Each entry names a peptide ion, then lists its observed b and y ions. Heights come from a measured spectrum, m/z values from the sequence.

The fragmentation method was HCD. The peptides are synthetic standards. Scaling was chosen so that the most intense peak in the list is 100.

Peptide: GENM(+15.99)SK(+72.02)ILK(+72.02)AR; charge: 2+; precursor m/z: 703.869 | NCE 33
175.119 26 "y1";
187.071 14 "b2";
246.156 41 "y2";
301.114 20 "b3";
446.272 60 "y3";
448.150 11 "b4";
535.182 2 "b5";
553.816 1 "y8++";
559.356 100 "y4";
581.295 5 "b9++";
610.837 5 "y9++";
672.440 88 "y5";
735.298 5 "b6";
848.382 3 "b7";
872.556 51 "y6";
959.588 95 "y7";
1106.624 9 "y8";
1161.582 1 "b9";
1220.667 4 "y9"

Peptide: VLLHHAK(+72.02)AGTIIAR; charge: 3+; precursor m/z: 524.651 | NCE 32
175.119 68 "y1";
180.124 4 "y3++";
213.160 34 "b2";
236.666 10 "y4++";
246.156 21 "y2";
326.244 6 "b3";
359.240 27 "y3";
436.261 21 "b7++";
463.303 6 "b4";
472.324 14 "y4";
500.290 6 "b9++";
550.814 4 "b10++";
555.325 100 "y10++";
573.372 24 "y5";
600.362 10 "b5";
623.854 46 "y11++";
630.393 56 "y6";
671.399 16 "b6";
680.396 62 "y12++";
701.430 55 "y7";
736.938 20 "y13++";
901.547 29 "y8";
942.552 8 "b8";
972.584 24 "y9";
1100.621 1 "b10";
1109.643 14 "y10";
1246.702 2 "y11"

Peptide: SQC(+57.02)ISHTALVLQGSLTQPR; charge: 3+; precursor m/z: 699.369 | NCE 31
175.119 43 "y1";
216.098 20 "b2";
272.172 18 "y2";
376.129 5 "b3";
400.230 17 "y3";
407.679 2 "b7++";
443.198 9 "b8++";
499.740 10 "b9++";
500.283 1 "y9++";
501.278 20 "y4";
549.274 10 "b10++";
614.362 15 "y5";
669.845 1 "b12++";
701.394 21 "y6";
713.304 3 "b6";
758.416 100 "y7";
804.447 1 "y15++";
814.351 6 "b7";
885.388 19 "b8";
886.474 43 "y8";
941.004 1 "y17++";
998.472 50 "b9";
999.558 13 "y9";
1097.541 28 "b10";
1210.625 3 "b11";
1211.711 1 "y11"

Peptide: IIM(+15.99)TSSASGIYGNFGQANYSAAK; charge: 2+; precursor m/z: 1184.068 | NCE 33
147.113 27 "y1";
218.150 42 "y2";
227.175 65 "b2";
289.187 31 "y3";
374.211 89 "b3";
376.219 68 "y4";
475.258 11 "b4";
539.282 68 "y5";
653.325 83 "y6";
724.362 84 "y7";
864.413 12 "b9";
909.442 89 "y9";
1056.511 52 "y10";
1170.554 29 "y11";
1227.575 100 "y12";
1390.639 99 "y13";
1560.744 34 "y15";
1647.776 40 "y16";
1718.813 14 "y17"